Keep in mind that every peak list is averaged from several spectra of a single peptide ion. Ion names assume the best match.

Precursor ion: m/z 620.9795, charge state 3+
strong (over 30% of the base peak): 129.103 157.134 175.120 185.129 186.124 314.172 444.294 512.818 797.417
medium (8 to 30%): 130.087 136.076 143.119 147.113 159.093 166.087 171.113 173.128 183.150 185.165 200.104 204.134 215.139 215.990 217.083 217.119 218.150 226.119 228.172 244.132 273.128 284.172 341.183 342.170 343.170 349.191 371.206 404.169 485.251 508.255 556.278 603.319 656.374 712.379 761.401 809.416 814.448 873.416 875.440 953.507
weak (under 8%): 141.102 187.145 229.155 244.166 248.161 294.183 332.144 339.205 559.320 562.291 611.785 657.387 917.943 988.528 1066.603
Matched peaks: 147.11 = y1 | 284.17 = y2 | 371.21 = y3 | 485.25 = y4 | 712.38 = y6 | 875.44 = y7 | 988.53 = y8 | 228.17 = b2 | 873.42 = b7 | 129.10 = y1-H2O | 130.09 = y1-NH3 | 136.08 = imm Y | 159.09 = imm W
Candidates, best first:
  VKSEWNELYNINSHK 99%
Share of listed intensity explained: 25%; Bonds covered: 8 of 14

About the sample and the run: The sample was sourced from Escherichia coli. Dissociation method: HCD.